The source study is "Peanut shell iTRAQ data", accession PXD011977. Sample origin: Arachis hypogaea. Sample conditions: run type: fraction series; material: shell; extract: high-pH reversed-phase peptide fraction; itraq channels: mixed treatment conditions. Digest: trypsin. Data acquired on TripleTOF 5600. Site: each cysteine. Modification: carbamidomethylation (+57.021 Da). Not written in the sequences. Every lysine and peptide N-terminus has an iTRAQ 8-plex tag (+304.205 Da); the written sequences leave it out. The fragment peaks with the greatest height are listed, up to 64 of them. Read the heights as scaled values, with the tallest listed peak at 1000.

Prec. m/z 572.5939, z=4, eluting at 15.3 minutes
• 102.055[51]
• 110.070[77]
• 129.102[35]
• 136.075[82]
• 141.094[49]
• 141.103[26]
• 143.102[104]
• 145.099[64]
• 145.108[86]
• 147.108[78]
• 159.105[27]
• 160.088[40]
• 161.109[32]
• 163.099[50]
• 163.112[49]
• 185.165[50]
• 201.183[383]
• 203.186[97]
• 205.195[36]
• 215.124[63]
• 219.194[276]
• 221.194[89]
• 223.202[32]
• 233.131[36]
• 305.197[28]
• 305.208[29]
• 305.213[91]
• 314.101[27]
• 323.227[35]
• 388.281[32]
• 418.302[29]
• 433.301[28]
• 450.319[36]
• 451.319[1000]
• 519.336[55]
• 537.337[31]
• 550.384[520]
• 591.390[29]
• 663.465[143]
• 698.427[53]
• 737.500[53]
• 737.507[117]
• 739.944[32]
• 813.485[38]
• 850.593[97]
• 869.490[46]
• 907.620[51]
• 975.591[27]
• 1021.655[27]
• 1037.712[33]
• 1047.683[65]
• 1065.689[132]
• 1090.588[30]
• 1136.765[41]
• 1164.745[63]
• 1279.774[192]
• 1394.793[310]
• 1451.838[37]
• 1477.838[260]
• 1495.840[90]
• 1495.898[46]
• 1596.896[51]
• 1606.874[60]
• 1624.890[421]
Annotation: 451.32 = y(1); 550.38 = y(2); 663.47 = y(3); 737.51 = b(1); 850.59 = b(2); 907.62 = b(3); 1065.69 = b(5); 1164.75 = b(6); 1279.77 = b(7); 1394.79 = b(8); 1495.84 = b(9); 1624.89 = b(10); 869.49 = b(11)++; 1047.68 = b(5)-H2O; 1477.84 = b(9)-H2O; 1606.87 = b(10)-H2O; 1596.90 = a(10); 102.06 = E immonium; 305.21 = cleaved tag
First choice: KLGGTVDDTELVK, 99%
Modifications: only the fixed ones
Formula: C80[13C]21H175N24[15N]3O31
Error: -4.3 ppm
Explained intensity: 59%
Bonds covered: 11 of 12
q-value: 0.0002
Protein: T-complex protein 1 subunit delta (Ahy_A03g010763, A0A445DNF3)
Protein's organism: Arachis hypogaea
Precursor neutral mass: 2286.346 Da
Order not fixed by the main ion series: G4-T5